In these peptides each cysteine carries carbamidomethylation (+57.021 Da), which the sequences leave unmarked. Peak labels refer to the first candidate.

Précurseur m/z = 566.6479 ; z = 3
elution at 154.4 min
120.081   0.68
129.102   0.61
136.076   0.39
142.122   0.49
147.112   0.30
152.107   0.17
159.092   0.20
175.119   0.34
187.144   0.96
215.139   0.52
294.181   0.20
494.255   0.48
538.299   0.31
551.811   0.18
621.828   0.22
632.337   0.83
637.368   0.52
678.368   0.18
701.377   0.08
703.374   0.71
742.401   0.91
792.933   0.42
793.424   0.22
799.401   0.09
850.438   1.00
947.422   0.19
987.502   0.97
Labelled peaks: y1 175.119, y6 632.337, y7 703.374, y8 850.438, y9 987.502, y9(2+) 494.255, y12(2+) 621.828, y13(2+) 678.368, y15(2+) 742.401, y16(2+) 792.933, b2 215.139, a2 187.144, immonium F 120.081
Putative peptide: LTGALAALHFAPTATSR - 99%
PTMs: none | Formula: C76H124N22O22 | Mass error: -2.5 ppm | Cleavages seen: 9 of 16 | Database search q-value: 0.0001 | Source protein: UDP-N-acetylglucosamine 2-epimerase (rffE, Q88LW6) | Position in protein: 139-155 | Neutral mass: 1696.922 Da | Order taken from the database: G3-A4, A6-L8, P12-S16

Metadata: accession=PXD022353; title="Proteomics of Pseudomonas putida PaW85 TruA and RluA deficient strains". The sample was obtained from Pseudomonas putida KT2440. Conditions of this sample: strain: PaW85 (KT2440 isogenic); material: whole cells; genotype: wild type; medium: M9 glucose + casamino acids; time: mid-log phase. The proteins were cleaved with trypsin. Data acquired on LTQ Orbitrap XL.